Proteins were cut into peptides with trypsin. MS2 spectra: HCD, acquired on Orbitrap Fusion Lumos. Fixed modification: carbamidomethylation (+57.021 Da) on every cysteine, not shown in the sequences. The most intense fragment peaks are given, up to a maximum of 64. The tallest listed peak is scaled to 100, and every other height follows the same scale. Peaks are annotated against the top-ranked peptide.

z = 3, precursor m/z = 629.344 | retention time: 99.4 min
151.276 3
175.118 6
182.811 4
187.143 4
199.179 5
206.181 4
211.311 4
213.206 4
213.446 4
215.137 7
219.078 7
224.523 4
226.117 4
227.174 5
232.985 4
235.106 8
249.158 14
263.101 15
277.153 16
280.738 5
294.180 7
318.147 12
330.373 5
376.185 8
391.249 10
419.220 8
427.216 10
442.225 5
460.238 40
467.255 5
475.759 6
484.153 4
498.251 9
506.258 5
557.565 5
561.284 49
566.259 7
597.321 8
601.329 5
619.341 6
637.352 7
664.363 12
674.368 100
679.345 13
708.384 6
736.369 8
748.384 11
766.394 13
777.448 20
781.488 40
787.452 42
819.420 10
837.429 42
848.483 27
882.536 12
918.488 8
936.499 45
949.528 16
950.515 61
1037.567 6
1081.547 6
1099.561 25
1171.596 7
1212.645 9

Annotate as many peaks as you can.
187.14 [internal IT-CO] | 199.18 [internal LI-CO] | 215.14 [internal IT] | 227.17 [internal LI] | 249.16 [internal YL-CO] | 277.15 [internal YL] | 427.22 [internal PSLE] | 442.23 [y4-H2O] | 460.24 [y4] | 475.76 [y8++] | 498.25 [internal PSLEA] | 506.26 [b5-H2O] | 561.28 [y5] | 597.32 [internal PSLEAV] | 619.34 [b6-H2O] | 637.35 [b6] | 674.37 [y6] | 748.38 [b7-H2O] | 766.39 [b7] | 787.45 [y7] | 819.42 [b8-H2O] | 837.43 [b8] | 918.49 [b9-H2O] | 936.50 [b9] | 950.52 [y8] | 1081.55 [b10-H2O] | 1099.56 [b10] | 1212.65 [b11]

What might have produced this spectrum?
EPLPSLEAVYLITPSEK (0.99)

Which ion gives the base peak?
Identity of m/z 674.368: y6 - the last 6 residues (ITPSEK), charge 1+.